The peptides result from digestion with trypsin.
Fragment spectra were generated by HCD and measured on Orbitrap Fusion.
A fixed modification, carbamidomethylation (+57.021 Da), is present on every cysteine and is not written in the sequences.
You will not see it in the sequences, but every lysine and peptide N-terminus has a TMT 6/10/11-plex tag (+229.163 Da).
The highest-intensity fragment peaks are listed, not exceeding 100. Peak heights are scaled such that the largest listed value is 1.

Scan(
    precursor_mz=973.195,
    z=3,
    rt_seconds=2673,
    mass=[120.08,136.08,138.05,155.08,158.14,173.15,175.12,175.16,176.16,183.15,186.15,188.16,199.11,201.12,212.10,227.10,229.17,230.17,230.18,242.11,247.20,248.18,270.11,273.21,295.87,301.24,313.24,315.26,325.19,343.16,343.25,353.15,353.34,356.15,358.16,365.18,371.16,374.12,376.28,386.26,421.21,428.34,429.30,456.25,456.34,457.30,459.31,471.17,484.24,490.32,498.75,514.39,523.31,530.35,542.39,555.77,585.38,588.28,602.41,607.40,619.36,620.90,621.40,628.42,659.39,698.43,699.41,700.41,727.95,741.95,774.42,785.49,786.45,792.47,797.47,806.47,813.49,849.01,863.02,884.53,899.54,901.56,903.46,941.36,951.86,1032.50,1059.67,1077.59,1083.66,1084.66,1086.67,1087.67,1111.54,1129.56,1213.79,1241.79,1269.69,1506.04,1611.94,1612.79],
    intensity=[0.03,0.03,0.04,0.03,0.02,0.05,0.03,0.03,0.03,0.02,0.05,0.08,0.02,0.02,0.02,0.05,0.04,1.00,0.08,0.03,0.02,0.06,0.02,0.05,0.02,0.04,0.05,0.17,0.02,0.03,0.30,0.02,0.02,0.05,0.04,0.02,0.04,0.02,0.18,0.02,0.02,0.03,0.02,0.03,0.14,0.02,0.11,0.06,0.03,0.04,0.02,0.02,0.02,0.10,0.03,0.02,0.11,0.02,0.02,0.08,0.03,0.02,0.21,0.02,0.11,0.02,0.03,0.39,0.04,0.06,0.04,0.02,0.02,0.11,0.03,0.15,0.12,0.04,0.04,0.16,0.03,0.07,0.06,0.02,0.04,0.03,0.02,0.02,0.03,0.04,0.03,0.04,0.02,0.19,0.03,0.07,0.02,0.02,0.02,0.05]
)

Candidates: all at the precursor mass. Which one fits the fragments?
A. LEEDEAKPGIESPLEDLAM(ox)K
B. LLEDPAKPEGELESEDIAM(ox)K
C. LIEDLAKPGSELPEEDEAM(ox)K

Option C.

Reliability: 99%
Marked peaks: 376.28 [y1] | 523.31 [y2] | 484.24 [y6^2] | 343.25 [b1] | 456.34 [b2] | 585.38 [b3] | 700.41 [b4] | 813.49 [b5] | 884.53 [b6] | 1241.79 [b7] | 621.40 [b7^2] | 698.43 [b9^2] | 741.95 [b10^2] | 1611.94 [b11] | 806.47 [b11^2] | 863.02 [b12^2] | 459.31 [y2-64] | 530.35 [y3-64] | 659.39 [y4-64] | 774.42 [y5-64] | 903.46 [y6-64] | 1032.50 [y7-64] | 1129.56 [y8-64] | 588.28 [y8-18^2] | 1612.79 [y13-64] | 797.47 [b11-18^2] | 315.26 [a1] | 428.34 [a2] | 785.49 [a5] | 1213.79 [a7] | 951.86 [parent-64^3] | 242.11 [internal-PGS] | 356.15 [internal-PEE] | 358.16 [internal-IED] | 371.16 [internal-PGSE] | 374.12 [internal-EED] | 471.17 [internal-PEED] | 542.39 [internal-LAK] | 230.17 [cleaved tag]